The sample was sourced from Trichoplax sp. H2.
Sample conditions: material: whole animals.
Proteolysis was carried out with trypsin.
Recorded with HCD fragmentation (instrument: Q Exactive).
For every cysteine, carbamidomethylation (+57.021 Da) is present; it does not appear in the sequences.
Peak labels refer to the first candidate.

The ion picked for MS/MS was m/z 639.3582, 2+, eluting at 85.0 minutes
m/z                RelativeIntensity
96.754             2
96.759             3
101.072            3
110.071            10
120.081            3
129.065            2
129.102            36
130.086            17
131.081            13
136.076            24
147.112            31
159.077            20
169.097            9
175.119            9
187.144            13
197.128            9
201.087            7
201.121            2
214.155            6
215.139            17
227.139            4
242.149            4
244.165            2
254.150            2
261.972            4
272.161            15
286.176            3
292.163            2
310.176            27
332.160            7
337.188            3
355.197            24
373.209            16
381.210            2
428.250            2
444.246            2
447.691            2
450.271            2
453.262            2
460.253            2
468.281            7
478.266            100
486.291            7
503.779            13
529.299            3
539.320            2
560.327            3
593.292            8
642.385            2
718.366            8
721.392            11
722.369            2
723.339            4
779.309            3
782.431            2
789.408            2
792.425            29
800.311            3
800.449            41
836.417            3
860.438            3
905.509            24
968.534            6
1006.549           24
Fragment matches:
  147.112 y_1+ +K
  310.176 y_2+ +Y
  381.210 y_3+ +A
  478.266 y_4+ +P
  593.292 y_5+ +D
  721.392 y_6+ +K
  792.425 y_7+ +A
  905.509 y_8+ +L
  453.262 y_8++
  1006.549 y_9+ +T
  503.779 y_9++
  560.327 y_10++ +I
  159.077 b_2+ +SA
  272.161 b_3+ +I
  373.209 b_4+ +T
  486.291 b_5+ +L
  800.449 b_8+ +AKD
  968.534 b_10+ +PA
  129.102 y_1-H2O+
  130.086 y_1-NH3+
  292.163 y_2-H2O+
  460.253 y_4-H2O+
  444.246 y_8-H2O++
  254.150 b_3-H2O+
  355.197 b_4-H2O+
  468.281 b_5-H2O+
  539.320 b_6-H2O+
  782.431 b_8-H2O+
  131.081 a_2+
  244.165 a_3+
  169.097 internal-PA
  187.144 internal-IT-CO
  197.128 internal-IT-H2O
  215.139 internal-IT
  286.176 internal-AIT
  332.160 internal-PAY
  428.250 internal-LAKD
  136.076 immonium Y
Possible peptides: {"SAITLAKDPAYK": "99%"}
PTMs: none; Elemental formula: C58H96N14O18; Share of listed intensity explained: 85%; Bond coverage: 10 of 11; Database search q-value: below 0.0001; Precursor neutral mass: 1276.702 Da